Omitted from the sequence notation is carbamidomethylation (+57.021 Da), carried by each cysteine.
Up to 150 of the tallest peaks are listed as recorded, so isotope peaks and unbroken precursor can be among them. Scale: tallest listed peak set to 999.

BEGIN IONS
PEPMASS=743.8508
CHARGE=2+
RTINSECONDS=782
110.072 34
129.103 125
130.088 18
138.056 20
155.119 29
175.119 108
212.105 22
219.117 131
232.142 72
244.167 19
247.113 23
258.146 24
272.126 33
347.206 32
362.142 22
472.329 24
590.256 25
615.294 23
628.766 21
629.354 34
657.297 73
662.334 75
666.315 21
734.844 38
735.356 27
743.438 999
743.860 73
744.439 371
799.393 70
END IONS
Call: EKDSDLHWETAR (probable)
Modifications: none
Formula: C63H95N19O23
Calculated mass: 1485.6848 Da
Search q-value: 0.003
Organism: Mus musculus
Measured neutral mass: 1485.687 Da
Order taken from the database: E1-K2, D3-L6, W8-E9, T10-A11
Explained peaks: 110.072 = immonium H; 175.119 = y1; 258.146 = b2; 347.206 = y3; 615.294 = y10++; 662.334 = y5; 734.844 = p-H2O++; 799.393 = y6

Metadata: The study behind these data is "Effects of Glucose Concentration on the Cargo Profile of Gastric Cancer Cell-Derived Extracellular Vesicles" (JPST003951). The sample comes from Mus musculus. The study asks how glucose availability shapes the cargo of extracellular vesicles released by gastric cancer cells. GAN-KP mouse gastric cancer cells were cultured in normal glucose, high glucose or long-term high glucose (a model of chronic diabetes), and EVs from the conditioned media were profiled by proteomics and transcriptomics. Sample details: strain: GAN-KP gastric cancer cells; material: extracellular vesicles from conditioned medium. The enzyme used for digestion was trypsin. The measurements were made on Q Exactive.